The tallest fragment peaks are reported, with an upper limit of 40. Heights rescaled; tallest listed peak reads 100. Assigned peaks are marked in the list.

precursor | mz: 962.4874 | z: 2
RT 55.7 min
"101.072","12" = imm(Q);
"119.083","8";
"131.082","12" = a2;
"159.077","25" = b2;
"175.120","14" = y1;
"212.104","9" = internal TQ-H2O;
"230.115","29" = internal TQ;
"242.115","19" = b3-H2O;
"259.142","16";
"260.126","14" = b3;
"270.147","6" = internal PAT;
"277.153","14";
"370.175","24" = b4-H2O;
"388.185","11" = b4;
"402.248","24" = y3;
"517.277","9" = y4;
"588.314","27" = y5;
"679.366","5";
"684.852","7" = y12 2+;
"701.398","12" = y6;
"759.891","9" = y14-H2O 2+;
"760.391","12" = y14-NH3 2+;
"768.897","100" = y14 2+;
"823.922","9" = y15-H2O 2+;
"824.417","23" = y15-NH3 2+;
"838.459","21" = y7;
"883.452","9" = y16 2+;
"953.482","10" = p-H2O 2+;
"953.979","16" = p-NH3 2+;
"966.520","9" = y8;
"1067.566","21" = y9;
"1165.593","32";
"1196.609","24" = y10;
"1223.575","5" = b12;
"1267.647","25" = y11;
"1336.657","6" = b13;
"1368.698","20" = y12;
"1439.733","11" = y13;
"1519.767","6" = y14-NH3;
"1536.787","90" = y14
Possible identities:
* SATQPATAETQHIADQVR 0.99
Modified residues: none
Chemical formula: C79H130N26O30
Precursor mass error: +8.1 ppm
Bond coverage: 15 of 17
Protein match: Cystatin-B (CSTB, P04080)
Organism: Homo sapiens
Neutral mass: 1922.960 Da
Residues whose order the peaks leave open: S1-A2, Q16-V17

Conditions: The origin of the sample is Homo sapiens. Fragmentation used: HCD.